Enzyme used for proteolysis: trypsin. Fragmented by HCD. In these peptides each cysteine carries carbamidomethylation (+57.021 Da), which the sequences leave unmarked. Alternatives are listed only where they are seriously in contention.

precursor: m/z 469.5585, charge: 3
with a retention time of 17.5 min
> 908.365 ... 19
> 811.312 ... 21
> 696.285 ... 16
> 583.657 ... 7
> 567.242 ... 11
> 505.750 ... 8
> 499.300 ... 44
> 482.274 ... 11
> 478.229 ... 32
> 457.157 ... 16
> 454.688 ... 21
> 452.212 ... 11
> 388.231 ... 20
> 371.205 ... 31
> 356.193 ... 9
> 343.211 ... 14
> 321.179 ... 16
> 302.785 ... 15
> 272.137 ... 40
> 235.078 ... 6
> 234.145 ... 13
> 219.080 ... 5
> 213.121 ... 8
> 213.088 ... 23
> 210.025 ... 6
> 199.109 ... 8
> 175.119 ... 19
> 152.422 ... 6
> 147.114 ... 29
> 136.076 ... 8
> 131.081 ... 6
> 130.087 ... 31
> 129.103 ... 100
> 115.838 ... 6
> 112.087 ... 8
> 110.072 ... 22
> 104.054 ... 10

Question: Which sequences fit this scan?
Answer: RDVKPDEDMSSK - near certain

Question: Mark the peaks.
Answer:
- imm(M), 104.054
- imm(R-NH3), 112.087
- y1-H2O, 129.103
- y1-NH3, 130.087
- y1, 147.114
- int. PD, 213.088
- int. MS, 219.080
- y2, 234.145
- b2, 272.137
- y3, 321.179
- a3, 343.211
- b6^2+, 356.193
- b3, 371.205
- y4, 452.212
- y8^2+, 454.688
- int. PDED, 457.157
- b8^2+, 478.229
- b4-NH3, 482.274
- b4, 499.300
- y5, 567.242
- y6, 696.285
- y7, 811.312
- y8, 908.365

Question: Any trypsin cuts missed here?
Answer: After R1; 1 in total.

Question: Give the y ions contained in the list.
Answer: y1, y2, y3, y4, y5, y6, y7 and y8.

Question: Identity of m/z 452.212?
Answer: m/z 452.212 corresponds to y4, i.e. the last 4 residues (MSSK), charge 1+.

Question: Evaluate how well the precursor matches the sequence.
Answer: m/z (calc) = 469.5575; error = +2.1 ppm.